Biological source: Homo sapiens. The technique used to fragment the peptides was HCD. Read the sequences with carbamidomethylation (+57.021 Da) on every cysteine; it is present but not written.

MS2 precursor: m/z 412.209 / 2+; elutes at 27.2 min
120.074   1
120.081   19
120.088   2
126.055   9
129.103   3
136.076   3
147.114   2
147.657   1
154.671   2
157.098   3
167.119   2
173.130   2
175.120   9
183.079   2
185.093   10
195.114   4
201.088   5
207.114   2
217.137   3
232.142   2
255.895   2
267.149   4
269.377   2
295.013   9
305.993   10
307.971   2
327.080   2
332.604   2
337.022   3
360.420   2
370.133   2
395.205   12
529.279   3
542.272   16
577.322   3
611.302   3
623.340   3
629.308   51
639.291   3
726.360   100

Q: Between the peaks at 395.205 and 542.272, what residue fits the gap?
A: The residue matching the gap of 147.067 is phenylalanine (F), residue mass 147.068.

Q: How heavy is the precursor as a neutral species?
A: The calculation (m/z − 1.00728) × 2 returns 822.403 Da.

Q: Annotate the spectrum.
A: 175.12: y1 +R, 232.14: y2 +G, 395.21: y3 +Y, 542.27: y4 +F, 629.31: y5 +S, 726.36: y6 +P, 195.11: b2 +PP, 611.30: y5-18, 167.12: a2, 157.10: internal-PS-28, 185.09: internal-PS, 120.08: imm. F, 136.08: imm. Y

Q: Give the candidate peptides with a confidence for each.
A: PPSFYGR
Match confidence: high

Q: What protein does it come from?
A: Protein Cripto (CRIPTO, P13385), residues 98 to 104 (other genes whose proteins hold it: 1).